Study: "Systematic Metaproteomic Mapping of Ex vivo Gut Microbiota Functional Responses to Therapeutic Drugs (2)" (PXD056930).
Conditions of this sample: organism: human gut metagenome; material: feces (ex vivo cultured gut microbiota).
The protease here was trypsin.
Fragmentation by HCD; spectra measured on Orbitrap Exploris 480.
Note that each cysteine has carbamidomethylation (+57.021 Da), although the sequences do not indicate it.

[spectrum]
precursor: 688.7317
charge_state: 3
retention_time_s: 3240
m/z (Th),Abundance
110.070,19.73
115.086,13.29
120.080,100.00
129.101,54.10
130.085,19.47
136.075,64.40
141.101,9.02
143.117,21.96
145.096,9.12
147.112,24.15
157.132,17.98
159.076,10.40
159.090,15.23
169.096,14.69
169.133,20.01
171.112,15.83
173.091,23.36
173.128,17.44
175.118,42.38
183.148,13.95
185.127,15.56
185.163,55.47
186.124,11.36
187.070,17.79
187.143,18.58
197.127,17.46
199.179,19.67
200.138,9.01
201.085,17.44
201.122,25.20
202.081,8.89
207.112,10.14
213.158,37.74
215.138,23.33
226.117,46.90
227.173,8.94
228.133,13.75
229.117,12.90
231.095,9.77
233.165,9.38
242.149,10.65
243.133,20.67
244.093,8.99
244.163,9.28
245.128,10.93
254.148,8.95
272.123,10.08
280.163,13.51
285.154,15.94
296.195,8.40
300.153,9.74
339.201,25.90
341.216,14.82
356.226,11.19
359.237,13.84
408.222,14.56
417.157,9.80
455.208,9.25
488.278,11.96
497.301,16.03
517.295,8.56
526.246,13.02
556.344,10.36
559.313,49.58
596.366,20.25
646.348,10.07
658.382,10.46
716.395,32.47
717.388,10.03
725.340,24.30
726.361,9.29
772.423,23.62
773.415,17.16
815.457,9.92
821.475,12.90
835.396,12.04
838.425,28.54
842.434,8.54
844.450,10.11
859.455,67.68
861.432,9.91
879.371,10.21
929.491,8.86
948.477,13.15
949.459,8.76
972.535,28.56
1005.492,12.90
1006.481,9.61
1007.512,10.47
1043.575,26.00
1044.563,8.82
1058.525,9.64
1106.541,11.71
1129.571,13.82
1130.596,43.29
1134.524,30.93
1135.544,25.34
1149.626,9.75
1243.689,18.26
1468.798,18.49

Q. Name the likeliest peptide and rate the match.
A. IVAGVGVPQISAISNVAEALR, 0.99

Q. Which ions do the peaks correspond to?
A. y8 859.455; a2 185.163; y5 559.313; y11 1130.596; y1 175.118; b2 213.158; y9 972.535; y10 1043.575; internal-PQI 339.201; y7 772.423; b7 596.366; y14 1468.798; y12 1243.689; b6 497.301; internal-NVA 285.154; b4 341.216; y3 359.237; internal-VAG 228.133; y5(2+) 280.163; b9 821.475; y4 488.278; y6 658.382; internal-AEA 272.123; internal-VAE 300.153; internal-GVP 254.148; y8-NH3 842.434

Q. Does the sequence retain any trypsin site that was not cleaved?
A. None present.

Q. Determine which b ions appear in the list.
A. b2, b4, b6, b7 and b9.

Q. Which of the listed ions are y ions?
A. y1, y3, y4, y5, y6, y7, y8, y9, y10, y11, y12 and y14.

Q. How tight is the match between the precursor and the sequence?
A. Calculated m/z: 688.7319; error: -0.3 ppm.